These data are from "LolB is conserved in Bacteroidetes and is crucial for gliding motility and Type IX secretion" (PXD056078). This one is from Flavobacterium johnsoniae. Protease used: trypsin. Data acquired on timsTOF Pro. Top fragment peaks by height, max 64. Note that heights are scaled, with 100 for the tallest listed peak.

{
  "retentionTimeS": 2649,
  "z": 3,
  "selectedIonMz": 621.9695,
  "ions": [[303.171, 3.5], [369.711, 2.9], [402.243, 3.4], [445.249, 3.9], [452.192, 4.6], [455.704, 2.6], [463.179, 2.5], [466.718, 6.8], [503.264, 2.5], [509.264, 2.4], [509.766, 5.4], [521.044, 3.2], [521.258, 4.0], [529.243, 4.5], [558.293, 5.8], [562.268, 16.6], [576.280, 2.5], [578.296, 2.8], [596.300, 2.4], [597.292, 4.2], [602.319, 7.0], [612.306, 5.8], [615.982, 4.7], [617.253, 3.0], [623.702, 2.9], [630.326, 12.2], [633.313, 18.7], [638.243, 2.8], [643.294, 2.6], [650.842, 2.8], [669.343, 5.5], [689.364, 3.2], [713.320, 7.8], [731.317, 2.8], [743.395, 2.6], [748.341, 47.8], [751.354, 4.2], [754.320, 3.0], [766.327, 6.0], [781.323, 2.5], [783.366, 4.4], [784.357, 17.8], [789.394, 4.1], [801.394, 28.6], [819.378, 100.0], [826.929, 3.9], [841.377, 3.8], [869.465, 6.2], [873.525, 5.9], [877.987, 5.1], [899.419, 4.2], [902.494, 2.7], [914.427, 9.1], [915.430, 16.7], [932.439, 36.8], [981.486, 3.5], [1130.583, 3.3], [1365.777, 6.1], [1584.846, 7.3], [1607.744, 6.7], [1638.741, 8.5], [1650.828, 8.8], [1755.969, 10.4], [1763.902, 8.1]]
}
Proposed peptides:
1. WQTTIGNMLADAC(cam)VQR, probability 0.98
Modified residues: carbamidomethylation on C13
Formula: C78H126N24O25S2
Share of listed intensity explained: 60%
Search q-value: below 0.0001
Source protein: 5'-nucleotidase, C-terminal domain (SAMN05444388_104104, A0A1M5MA65)
Position in protein: 86-101
Species: Flavobacterium johnsoniae
Observed mass: 1862.887 Da
What each peak is: y3 at 402.243; y4 at 562.268; b5-H2O at 612.306; b5 at 630.326; y5 at 633.313; b6-H2O at 669.343; y6-NH3 at 731.317; y6 at 748.341; b7-H2O at 783.366; b7-NH3 at 784.357; b7 at 801.394; y7 at 819.378; b8-H2O at 914.427; y8-NH3 at 915.430; b8 at 932.439